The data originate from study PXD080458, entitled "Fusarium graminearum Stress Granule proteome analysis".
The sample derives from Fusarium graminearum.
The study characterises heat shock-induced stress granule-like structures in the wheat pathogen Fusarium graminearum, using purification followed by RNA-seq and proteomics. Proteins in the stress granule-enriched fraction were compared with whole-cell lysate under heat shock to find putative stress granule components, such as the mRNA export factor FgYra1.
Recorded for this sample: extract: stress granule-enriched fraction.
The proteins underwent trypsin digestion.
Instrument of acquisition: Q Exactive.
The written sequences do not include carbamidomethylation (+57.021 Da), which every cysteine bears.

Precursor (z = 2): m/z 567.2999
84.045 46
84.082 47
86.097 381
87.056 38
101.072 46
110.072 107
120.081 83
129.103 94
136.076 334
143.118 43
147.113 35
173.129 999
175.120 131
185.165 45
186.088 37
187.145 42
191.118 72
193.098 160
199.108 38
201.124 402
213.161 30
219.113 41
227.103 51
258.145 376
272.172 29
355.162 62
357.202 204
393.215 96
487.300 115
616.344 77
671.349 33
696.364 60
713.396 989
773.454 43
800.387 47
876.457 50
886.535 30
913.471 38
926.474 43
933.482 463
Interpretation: SLGYPEQLAR (prob. 0.99)
Modifications: none; Formula: C50H80N14O16; Cleavages seen: 6 of 9; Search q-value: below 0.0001; Protein: Ste24 endopeptidase (FUG_LOCUS18520, A0A4E9E589); Organism: Gibberella zeae
Peaks accounted for: 84.045 imm E-H2O, 86.097 imm L/I, 101.072 imm Q, 136.076 imm Y, 173.129 a2, 175.120 y1, 199.108 PE-CO internal, 201.124 b2, 227.103 PE internal, 258.145 b3, 355.162 PEQ internal, 357.202 y6++, 487.300 y4, 616.344 y5, 696.364 y6-NH3, 713.396 y6, 876.457 y7, 933.482 y8